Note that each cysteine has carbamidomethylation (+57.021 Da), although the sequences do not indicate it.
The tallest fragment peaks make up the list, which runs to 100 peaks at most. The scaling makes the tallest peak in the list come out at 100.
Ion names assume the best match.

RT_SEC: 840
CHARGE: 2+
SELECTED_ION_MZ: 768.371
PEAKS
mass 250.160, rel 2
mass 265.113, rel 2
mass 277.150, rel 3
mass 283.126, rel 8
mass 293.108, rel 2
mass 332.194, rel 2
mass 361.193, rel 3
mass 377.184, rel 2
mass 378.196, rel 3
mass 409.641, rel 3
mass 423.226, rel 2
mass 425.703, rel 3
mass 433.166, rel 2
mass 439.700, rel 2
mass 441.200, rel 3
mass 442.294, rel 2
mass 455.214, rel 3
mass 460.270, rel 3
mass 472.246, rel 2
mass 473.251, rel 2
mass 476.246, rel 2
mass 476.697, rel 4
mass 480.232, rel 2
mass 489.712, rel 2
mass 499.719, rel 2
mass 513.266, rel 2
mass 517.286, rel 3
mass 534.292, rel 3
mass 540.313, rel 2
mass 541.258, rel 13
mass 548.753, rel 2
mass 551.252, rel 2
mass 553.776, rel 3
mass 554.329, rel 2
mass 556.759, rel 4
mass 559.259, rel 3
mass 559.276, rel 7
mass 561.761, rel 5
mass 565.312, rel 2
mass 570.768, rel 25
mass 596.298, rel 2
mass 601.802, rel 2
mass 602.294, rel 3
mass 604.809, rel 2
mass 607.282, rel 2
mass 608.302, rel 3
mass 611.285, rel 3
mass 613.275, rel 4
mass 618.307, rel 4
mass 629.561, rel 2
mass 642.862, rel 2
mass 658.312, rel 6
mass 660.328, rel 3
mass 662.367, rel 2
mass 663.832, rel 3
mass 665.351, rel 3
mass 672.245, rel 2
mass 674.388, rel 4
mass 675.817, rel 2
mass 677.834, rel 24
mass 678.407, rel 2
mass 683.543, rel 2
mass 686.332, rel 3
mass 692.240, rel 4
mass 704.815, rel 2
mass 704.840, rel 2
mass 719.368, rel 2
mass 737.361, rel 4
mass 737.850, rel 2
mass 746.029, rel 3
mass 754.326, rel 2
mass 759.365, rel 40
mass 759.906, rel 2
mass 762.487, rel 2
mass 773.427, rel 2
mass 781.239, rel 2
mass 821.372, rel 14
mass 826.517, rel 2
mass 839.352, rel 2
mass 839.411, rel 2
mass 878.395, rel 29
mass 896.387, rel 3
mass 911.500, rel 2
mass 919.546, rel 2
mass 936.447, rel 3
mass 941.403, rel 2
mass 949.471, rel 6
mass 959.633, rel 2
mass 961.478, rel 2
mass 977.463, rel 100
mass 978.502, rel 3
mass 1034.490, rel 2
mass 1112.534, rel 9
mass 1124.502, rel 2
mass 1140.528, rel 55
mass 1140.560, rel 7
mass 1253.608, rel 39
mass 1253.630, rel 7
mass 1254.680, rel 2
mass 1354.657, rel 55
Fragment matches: y2 283.126, y4 559.276, b4 472.246, b6 658.312, b7 821.372, b8 878.395, b8^2 439.700, b9 977.463, b10 1140.528, b10^2 570.768, b11 1253.608, b12 1354.657, b12^2 677.834, y2-18 265.113, y3-18 378.196, y4-18 541.258, b9-18^2 480.232, b10-18^2 561.761, b11-18^2 618.307, a9 949.471, a10 1112.534, precursor-18^2 759.365
Candidate sequences:
1) RTVDEGYGVYLTY | 0.99
Chemical formula: C70H102N16O23
Calculated mass: 1534.7304 Da
Matched intensity: 70%
Neutral mass: 1534.727 Da
Order not fixed by the main ion series: R1-D4, E5-G6

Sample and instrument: Cleaved with trypsin. Acquisition details: instrument timsTOF Pro, fragmentation CID.